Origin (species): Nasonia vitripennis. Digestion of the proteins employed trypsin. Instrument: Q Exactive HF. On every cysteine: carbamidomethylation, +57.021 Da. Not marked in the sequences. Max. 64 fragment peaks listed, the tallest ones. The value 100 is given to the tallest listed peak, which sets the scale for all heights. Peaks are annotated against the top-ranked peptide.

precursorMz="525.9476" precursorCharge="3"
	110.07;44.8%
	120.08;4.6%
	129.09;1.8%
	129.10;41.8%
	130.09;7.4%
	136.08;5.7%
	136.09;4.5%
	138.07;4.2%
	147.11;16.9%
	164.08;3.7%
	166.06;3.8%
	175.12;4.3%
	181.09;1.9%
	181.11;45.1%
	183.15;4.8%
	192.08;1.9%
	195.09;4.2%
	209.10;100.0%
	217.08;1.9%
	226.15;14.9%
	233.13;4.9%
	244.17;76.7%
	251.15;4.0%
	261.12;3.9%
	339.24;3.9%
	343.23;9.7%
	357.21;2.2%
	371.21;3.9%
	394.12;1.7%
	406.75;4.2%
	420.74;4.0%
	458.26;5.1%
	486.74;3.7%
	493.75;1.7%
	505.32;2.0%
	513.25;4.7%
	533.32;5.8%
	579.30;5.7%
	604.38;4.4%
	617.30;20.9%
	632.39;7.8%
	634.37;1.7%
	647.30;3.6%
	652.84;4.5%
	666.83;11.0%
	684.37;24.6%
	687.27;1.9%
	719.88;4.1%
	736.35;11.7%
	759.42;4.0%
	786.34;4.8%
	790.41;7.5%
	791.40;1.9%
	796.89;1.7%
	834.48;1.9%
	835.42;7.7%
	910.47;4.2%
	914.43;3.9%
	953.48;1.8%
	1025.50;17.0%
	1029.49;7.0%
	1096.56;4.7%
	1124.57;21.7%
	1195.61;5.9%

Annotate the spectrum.
ion	m/z
y1 +K	147.11
y2 +P	244.17
y3 +V	343.23
y4 +D	458.26
y6 +YD	736.35
y7 +V	835.42
y8++ +H	486.74
y9 +G	1029.49
y10++ +K	579.30
y12++ +PL	684.37
y13++ +A	719.88
b2 +HA	209.10
b7++	371.21
b8++ +V	420.74
b11++ +YDD	617.30
b12++ +V	666.83
y1-H2O	129.10
y1-NH3	130.09
y2-H2O	226.15
a2	181.11
int(GH)	195.09
int(PLK)	339.24
int(YDD)	394.12
int(PLKGH)	533.32
imm(H)	110.07
imm(Y)	136.08

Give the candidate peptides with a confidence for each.
HAPLKGHVYDDVPK (near certain, 99%)

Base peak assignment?
The ion b2 gives the peak at m/z 209.10; it corresponds to the first 2 residues (HA), charge 1+.

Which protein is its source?
Enolase-phosphatase E1 (A0A7M7Q3N3), residues 124 to 137.

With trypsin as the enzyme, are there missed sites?
1: after K5.